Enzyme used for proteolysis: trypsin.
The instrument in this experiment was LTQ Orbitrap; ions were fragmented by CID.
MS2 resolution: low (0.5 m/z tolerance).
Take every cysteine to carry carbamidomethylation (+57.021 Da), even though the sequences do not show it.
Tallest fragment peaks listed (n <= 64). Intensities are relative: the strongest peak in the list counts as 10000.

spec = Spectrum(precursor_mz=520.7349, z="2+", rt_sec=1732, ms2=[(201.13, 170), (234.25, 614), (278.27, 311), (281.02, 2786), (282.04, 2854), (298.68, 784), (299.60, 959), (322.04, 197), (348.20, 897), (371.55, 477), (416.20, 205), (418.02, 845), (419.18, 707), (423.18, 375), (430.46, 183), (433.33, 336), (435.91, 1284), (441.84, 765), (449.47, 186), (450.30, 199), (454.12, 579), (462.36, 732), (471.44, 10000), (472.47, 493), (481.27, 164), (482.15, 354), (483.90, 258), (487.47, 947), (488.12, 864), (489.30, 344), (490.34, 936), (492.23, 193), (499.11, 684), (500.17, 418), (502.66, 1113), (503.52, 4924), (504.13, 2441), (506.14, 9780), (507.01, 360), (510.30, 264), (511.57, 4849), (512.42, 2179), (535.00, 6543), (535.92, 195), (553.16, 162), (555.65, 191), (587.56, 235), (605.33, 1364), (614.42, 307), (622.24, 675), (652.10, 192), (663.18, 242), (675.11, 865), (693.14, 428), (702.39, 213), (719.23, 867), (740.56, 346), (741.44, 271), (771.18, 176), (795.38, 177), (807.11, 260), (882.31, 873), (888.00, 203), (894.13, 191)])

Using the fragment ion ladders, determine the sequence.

The neutral mass calculated from the precursor m/z 520.7349 and charge 2+ is 1039.455 Da.

y series, reading in from the C-terminus, initial value water plus a proton (19.018):
y 348.20: +329.18 = a gap, not read here
y 506.14: +157.94 = a gap that fits A + S, or G + T (order open)
y 605.33: +99.19 = V
y 719.23: +113.90 = N
y 882.31: +163.08 = Y
Step from the last y ion to MH+: 158.15 = a gap that fits A + S, or G + T (order open)

In the b series, reading runs from the N-terminus and begins at a proton (1.007):
b 435.91: +434.90 = a gap, not read here
b 535.00: +99.09 = V
b 622.24: +87.24 = S
b 693.14: +70.90 = A
b 807.11: +113.97 = N
Mass difference, last b ion to MH+ minus H2O: 215.34 = a gap that fits K/Q + S, or N + T (order open)

Putting the steps together: [158.15 Da]YNVSAN[215.34 Da]. This is not a full sequence.

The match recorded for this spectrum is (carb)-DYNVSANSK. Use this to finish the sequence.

The gap of 158.15 is (carb)-D, calculated 158.033.
The gap of 215.34 is SK, calculated 215.127.
The whole peptide comes to 1039.457 Da, against 1039.455 measured.

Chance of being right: 0.90
Annotated peaks: y3 (348.20), b3-H2O (418.02), b3 (435.91), y8²⁺ (441.84), y5-H2O (488.12), y5-H2O 13C (489.30), y5 (506.14), y5 13C (507.01), p-H2O²⁺ (511.57), b4 (535.00), b4 13C (535.92), y6 (605.33), b5 (622.24), b6-H2O (675.11), b6 (693.14), y7 (719.23), b7 (807.11), y8 (882.31)